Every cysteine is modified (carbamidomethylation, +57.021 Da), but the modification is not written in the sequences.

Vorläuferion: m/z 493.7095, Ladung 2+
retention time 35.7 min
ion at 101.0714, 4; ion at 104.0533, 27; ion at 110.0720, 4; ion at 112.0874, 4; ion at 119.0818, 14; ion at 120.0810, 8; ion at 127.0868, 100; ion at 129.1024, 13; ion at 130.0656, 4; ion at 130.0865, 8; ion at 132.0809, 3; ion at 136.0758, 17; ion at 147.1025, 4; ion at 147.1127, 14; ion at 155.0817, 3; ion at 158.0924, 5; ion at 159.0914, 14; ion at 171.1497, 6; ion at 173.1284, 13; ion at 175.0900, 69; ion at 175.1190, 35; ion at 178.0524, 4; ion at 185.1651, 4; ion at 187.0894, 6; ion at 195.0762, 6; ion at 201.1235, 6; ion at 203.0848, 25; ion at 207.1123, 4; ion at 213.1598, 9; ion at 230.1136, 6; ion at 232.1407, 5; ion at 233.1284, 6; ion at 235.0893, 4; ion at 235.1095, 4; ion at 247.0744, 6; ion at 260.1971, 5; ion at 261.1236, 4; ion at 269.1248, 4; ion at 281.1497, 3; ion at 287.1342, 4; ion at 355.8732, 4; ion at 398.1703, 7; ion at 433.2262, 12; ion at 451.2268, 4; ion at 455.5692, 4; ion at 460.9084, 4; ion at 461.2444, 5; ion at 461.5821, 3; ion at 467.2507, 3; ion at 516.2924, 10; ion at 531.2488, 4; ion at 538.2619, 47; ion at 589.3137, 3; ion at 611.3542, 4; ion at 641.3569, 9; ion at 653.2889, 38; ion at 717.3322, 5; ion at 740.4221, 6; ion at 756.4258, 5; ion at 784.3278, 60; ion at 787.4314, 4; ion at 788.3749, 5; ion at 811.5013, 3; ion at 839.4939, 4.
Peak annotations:
175.12	y1
451.23	y3
538.26	y4
653.29	y5
784.33	y6
203.08	b2
158.09	y1-NH3
287.13	y2-NH3
261.12	y4-NH3^2+
175.09	a2
207.11	int(SF-CO)
235.11	int(SF)
247.07	int(MD)
104.05	immonium M
112.09	immonium R-NH3
120.08	immonium F
Ranked matches:
1) AMMDSFER | very strong
Modified residues: none; Calculated monoisotopic mass: 985.3997 Da; Precursor error: +4.8 ppm; Intensity explained: 47%; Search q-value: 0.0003; Neutral mass: 985.404 Da; Termini: one end was not made by the enzyme

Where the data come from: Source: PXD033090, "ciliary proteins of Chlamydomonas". Sample organism: Chlamydomonas reinhardtii. Sample conditions: strain: 21gr (CC-1690, mt+); genotype: wild type; material: cilia. Enzyme used for proteolysis: trypsin. Fragmentation was carried out by HCD, with Q Exactive HF as the instrument.